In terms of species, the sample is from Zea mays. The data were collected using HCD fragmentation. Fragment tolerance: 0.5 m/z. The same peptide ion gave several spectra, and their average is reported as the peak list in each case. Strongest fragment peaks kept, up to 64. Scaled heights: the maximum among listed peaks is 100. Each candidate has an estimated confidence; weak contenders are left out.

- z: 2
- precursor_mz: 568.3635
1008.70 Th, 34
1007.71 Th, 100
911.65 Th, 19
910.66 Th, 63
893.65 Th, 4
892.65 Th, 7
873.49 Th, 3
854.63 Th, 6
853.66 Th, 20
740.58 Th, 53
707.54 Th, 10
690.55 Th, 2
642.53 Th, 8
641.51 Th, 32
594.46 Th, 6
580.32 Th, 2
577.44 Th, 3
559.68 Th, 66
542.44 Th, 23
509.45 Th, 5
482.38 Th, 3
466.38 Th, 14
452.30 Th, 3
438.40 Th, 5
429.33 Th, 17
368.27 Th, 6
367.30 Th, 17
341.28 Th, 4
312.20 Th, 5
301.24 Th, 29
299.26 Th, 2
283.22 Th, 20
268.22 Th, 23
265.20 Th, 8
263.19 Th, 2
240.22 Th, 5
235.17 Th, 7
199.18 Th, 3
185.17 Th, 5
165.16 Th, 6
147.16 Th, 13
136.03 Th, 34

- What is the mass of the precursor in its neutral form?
  1134.712 Da, from (m/z − 1.00728) × 2.

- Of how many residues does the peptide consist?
  11 residues in total.

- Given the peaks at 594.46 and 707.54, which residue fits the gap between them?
  The match is leucine or isoleucine (L/I): gap 113.08, residue mass 113.08.

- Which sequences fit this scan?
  {"KPGIVVIQGPK": "near certain"}

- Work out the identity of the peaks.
  y_1 (147.16), y_3 (301.24), y_4 (429.33), y_5 (542.44), y_6 (641.51), y_7 (740.58), y_8 (853.66), y_9 (910.66), y_10 (1007.71), b_3 (283.22), b_6 (594.46), b_7 (707.54), b_9 (892.65), b_3-H2O (265.20), b_6-NH3 (577.44), b_7-NH3 (690.55), precursor-H2O++ (559.68), y_6 13C (642.53), y_8 13C (854.63), y_9 13C (911.65), y_10 13C (1008.70)

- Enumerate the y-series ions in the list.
  y1, y3, y4, y5, y6, y7, y8, y9 and y10.

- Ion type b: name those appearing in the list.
  b3, b6, b7 and b9.

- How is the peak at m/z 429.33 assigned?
  Assignment for m/z 429.33: y_4, i.e. the last 4 residues (QGPK), charge 1+.